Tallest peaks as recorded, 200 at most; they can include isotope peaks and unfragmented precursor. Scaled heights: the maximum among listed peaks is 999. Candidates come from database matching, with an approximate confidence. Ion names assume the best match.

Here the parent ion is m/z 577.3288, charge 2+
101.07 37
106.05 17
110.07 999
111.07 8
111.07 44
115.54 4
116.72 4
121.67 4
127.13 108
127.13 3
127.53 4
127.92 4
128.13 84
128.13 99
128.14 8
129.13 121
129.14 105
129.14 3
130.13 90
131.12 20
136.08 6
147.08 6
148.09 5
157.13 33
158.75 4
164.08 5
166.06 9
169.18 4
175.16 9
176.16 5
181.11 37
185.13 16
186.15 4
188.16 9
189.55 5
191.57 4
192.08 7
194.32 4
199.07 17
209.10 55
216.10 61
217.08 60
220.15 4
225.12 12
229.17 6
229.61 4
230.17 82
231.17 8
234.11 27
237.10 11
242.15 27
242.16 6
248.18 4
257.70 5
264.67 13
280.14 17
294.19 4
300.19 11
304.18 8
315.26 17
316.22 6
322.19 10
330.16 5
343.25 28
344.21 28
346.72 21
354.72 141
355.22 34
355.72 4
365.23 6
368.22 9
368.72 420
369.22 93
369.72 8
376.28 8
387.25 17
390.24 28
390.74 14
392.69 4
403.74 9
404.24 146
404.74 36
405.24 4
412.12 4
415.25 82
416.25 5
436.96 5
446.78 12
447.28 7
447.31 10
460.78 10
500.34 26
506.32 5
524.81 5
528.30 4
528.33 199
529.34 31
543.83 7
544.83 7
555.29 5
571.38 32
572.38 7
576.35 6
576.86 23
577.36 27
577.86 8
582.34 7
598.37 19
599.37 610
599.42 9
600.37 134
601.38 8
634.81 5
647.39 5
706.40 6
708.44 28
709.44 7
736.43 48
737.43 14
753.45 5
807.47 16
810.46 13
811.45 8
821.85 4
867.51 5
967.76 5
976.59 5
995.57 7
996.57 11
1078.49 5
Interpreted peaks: 101.07 (Imm-Q), 106.05 (y1), 110.07 (Imm-H), 111.07 (Imm-H iso1), 127.13 (reporter ion), 127.13 (reporter ion), 128.13 (reporter ion), 128.13 (reporter ion), 128.14 (reporter ion), 129.13 (reporter ion), 129.14 (reporter ion), 129.14 (reporter ion), 130.13 (reporter ion), 157.13 (int. AL-CO), 181.11 (int. AH-CO), 185.13 (int. AL), 209.10 (int. AH), 216.10 (y2-H2O), 217.08 (y2-NH3), 230.17 (cleaved tag), 231.17 (cleaved tag iso1), 234.11 (y2), 242.15 (int. LQ), 280.14 (int. AHA), 316.22 (a1), 322.19 (int. LAH), 330.16 (y3-NH3), 344.21 (b1), 368.72 (b5^2), 369.22 (b5^2 iso1), 369.72 (b5^2 iso2), 387.25 (a2), 404.24 (b6^2), 404.74 (b6^2 iso1), 415.25 (b2), 416.25 (b2 iso1), 460.78 (b7^2), 500.34 (a3), 524.81 (b8^2), 528.33 (b3), 529.34 (b3 iso1), 555.29 (y5), 571.38 (a4), 572.38 (a4 iso1), 582.34 (b4-NH3), 599.37 (b4), 600.37 (b4 iso1), 601.38 (b4 iso2), 708.44 (a5), 709.44 (a5 iso1), 736.43 (b5), 737.43 (b5 iso1), 807.47 (b6)
Interpretation: (tmt)-NALAHALQS (confidence 99%)
Mods: a TMT 6/10/11-plex tag on the N-terminus; Chemical formula: C47[13C]4H85N14[15N]O15; Mass error: -2.0 ppm; Cleavages seen: 8 of 8; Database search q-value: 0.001; Order taken from the database: none

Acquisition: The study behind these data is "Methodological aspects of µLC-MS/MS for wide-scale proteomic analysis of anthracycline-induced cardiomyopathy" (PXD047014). The biological source of the sample is Oryctolagus cuniculus. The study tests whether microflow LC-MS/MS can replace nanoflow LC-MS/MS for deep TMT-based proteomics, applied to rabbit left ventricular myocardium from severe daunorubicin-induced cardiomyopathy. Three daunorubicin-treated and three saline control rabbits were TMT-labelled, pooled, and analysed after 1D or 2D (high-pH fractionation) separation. The sample: strain: New Zealand White; material: left ventricular myocardium; tmt channels: daunorubicin-treated and saline control, 3 animals each. The peptides come from proteins digested with trypsin. Instrument: Q Exactive, HCD.